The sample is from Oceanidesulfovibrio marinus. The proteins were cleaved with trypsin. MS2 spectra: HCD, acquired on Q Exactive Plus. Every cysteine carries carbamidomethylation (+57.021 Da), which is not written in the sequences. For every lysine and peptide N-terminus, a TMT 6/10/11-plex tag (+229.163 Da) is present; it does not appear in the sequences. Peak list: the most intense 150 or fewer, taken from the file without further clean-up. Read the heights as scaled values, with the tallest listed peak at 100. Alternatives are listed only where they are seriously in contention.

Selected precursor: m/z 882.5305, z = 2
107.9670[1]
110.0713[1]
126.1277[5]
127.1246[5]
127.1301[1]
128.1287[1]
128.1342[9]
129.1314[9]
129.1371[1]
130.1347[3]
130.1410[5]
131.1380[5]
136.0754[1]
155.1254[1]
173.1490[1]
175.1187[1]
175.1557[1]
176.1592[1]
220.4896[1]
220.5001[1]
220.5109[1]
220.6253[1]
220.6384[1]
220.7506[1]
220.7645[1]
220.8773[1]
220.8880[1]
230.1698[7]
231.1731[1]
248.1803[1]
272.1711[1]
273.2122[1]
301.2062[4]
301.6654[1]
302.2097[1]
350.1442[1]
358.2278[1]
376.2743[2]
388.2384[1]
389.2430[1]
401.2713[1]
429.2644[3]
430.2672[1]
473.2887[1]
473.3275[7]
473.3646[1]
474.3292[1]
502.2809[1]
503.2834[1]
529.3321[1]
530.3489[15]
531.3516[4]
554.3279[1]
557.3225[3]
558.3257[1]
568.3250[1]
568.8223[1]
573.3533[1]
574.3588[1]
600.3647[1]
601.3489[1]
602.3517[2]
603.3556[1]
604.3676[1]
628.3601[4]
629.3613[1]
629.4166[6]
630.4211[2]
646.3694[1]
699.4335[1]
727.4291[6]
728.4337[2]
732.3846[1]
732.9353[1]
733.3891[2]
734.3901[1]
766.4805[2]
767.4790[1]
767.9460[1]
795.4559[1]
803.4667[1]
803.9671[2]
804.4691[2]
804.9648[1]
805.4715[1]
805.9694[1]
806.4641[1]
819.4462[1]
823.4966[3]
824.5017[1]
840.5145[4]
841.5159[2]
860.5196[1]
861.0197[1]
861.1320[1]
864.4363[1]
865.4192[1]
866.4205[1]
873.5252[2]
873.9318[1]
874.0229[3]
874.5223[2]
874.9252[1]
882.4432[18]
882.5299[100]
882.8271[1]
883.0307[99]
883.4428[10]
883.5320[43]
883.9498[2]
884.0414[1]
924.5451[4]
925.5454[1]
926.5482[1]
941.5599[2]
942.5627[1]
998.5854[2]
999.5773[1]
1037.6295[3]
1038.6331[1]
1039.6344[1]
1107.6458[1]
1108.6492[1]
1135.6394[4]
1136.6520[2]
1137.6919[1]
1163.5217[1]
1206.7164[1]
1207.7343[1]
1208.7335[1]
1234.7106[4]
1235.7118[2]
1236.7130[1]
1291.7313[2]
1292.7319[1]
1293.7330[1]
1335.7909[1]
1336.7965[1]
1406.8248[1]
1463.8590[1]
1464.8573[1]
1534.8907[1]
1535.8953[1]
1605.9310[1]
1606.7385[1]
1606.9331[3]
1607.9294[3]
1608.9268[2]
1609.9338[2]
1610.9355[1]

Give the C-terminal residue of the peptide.
It is lysine (K).

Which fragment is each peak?
110.0713 is imm H, 126.1277 is reporter, 127.1246 is reporter, 127.1301 is reporter, 128.1287 is reporter, 128.1342 is reporter, 129.1314 is reporter, 129.1371 is reporter, 130.1347 is reporter, 130.1410 is reporter, 131.1380 is reporter, 230.1698 is whole tag, 231.1731 is whole tag isotope, 273.2122 is a1, 301.2062 is b1, 302.2097 is b1 isotope, 358.2278 is b2, 376.2743 is y1, 401.2713 is a3, 429.2644 is b3, 430.2672 is b3 isotope, 473.3275 is y2, 474.3292 is y2 isotope, 529.3321 is a4, 530.3489 is y3, 531.3516 is y3 isotope, 557.3225 is b4, 558.3257 is b4 isotope, 568.3250 is b10 2+, 568.8223 is b10 2+ isotope, 600.3647 is a5, 604.3676 is y10 2+, 628.3601 is b5, 629.3613 is b5 isotope, 629.4166 is y4, 630.4211 is y4 isotope, 646.3694 is b12 2+, 699.4335 is a6, 727.4291 is b6, 728.4337 is b6 isotope, 766.4805 is y5, 767.4790 is y5 isotope, 823.4966 is y6, 824.5017 is y6 isotope, 840.5145 is b7, 841.5159 is b7 isotope, 873.5252 is parent-H2O 2+, 874.0229 is parent-NH3 2+, 874.5223 is parent-NH3 2+ isotope, 882.5299 is parent 2+, 883.0307 is parent 2+ isotope, 883.5320 is parent 2+ 2nd isotope, 884.0414 is parent 2+ 3rd isotope, 924.5451 is y7, 925.5454 is y7 isotope, 926.5482 is y7 2nd isotope, 941.5599 is b8, 942.5627 is b8 isotope, 998.5854 is b9, 1037.6295 is y8, 1038.6331 is y8 isotope, 1039.6344 is y8 2nd isotope, 1107.6458 is a10, 1108.6492 is a10 isotope, 1135.6394 is b10, 1136.6520 is b10 isotope, 1206.7164 is a11, 1207.7343 is y10, 1208.7335 is y10 isotope, 1234.7106 is b11, 1235.7118 is b11 isotope, 1236.7130 is b11 2nd isotope, 1291.7313 is b12, 1292.7319 is b12 isotope, 1293.7330 is b12 2nd isotope, 1335.7909 is y11, 1336.7965 is y11 isotope, 1406.8248 is y12, 1463.8590 is y13, 1464.8573 is y13 isotope

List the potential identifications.
AGAQAVITGHVGPK (firm)

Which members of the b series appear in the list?
b1, b2, b3, b4, b5, b6, b7, b8, b9, b10, b11 and b12.

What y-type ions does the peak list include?
y1, y2, y3, y4, y5, y6, y7, y8, y10, y11, y12 and y13.

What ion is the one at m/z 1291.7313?
m/z 1291.7313 is labelled b12, which refers to the first 12 residues (AGAQAVITGHVG), charge 1+.

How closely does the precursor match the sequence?
By calculation the m/z is 882.5303, which means an error of +0.3 ppm.